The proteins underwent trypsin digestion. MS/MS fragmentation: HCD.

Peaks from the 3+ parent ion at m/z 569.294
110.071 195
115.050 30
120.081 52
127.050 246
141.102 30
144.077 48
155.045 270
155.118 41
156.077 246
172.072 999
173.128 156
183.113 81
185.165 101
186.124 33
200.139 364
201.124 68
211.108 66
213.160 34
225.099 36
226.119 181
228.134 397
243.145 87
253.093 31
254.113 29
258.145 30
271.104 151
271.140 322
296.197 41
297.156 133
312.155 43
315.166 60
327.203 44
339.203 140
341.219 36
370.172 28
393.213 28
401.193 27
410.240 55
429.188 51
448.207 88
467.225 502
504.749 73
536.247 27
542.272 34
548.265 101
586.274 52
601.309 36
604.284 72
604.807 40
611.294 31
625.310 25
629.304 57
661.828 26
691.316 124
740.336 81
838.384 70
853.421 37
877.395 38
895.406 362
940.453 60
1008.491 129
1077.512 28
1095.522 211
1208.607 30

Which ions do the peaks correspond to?
156.077 is y1, 271.104 is y2, 370.172 is y3, 467.225 is y4, 604.284 is y5, 691.316 is y6, 838.384 is y7, 895.406 is y8, 448.207 is y8 2+, 1008.491 is y9, 504.749 is y9 2+, 1095.522 is y10, 548.265 is y10 2+, 1208.607 is y11, 604.807 is y11 2+, 661.828 is y12 2+, 172.072 is b2, 271.140 is b3, 253.093 is y2-H2O, 127.050 is y2-H2O 2+, 586.274 is y5-H2O, 877.395 is y8-H2O, 1077.512 is y10-H2O, 155.045 is b2-NH3, 254.113 is b3-NH3, 144.077 is a2, 243.145 is a3, 173.128 is int. LS-CO, 183.113 is int. LS-H2O, 185.165 is int. VI-CO, 200.139 is int. IN-CO, 201.124 is int. LS, 213.160 is int. VI, 225.099 is int. SH, 228.134 is int. IN, 258.145 is int. SLG, 297.156 is int. NLS-H2O, 312.155 is int. PVD, 315.166 is int. NLS, 327.203 is int. NVI, 341.219 is int. INL, 429.188 is int. GFSH, 110.071 is immonium H, 120.081 is immonium F

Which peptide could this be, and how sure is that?
GNVINLSLGFSHPVDH (high, 99%)

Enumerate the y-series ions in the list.
y1, y2, y3, y4, y5, y6, y7, y8, y9, y10, y11 and y12.

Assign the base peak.
m/z 172.072: b2, the first 2 residues (GN), charge 1+.

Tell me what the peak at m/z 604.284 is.
Ion: y5. m/z: 604.284. Corresponds to the last 5 residues (HPVDH), charge 1+.

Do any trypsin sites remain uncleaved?
There are none.